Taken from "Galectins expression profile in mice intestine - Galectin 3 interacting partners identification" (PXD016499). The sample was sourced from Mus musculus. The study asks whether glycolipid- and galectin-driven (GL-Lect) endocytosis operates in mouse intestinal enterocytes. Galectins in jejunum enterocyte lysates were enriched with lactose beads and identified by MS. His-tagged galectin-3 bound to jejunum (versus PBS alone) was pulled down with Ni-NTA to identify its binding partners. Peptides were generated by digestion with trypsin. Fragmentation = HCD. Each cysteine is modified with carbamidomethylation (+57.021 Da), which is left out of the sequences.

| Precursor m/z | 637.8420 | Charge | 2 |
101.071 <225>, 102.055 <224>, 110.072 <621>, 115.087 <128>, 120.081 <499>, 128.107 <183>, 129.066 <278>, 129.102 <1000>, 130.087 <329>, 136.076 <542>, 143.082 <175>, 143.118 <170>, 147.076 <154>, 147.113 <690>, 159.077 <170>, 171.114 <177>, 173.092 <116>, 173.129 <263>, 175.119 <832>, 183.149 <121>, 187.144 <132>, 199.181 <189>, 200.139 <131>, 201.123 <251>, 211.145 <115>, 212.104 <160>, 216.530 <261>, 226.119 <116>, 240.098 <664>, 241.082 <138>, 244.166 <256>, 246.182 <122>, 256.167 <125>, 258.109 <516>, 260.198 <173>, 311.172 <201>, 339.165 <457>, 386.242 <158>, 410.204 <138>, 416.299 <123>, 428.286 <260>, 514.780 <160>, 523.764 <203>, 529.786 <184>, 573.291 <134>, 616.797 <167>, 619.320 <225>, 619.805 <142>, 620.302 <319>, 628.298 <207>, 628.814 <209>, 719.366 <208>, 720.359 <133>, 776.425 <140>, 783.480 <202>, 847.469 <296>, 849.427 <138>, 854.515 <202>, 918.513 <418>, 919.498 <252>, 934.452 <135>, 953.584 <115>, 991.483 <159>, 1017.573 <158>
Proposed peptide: EQVAAM[+15.9949]QAGLLK, probability 0.99
Modified residues: oxidation on M6; Elemental formula: C54H95N15O18S; Calculated monoisotopic mass: 1273.6700 Da; Share of listed intensity explained: 37%; Bond coverage: 6 of 11; Species: Mus musculus; Observed mass: 1273.669 Da; Stretches of unproven order: E1-Q2, M6-L10
Ions assigned:
Imm-Q	101.07
a_1	102.06
y_1-H2O	129.10
y_1-NH3	130.09
y_1	147.11
b_2-H2O	240.10
b_2-NH3	241.08
b_2	258.11
y_2	260.20
b_3-H2O	339.17
b_4-H2O	410.20
y_7	776.43
y_8	847.47
y_9-CH4SO	854.52
y_9	918.51
y_10-CH4SO	953.58
y_10	1017.57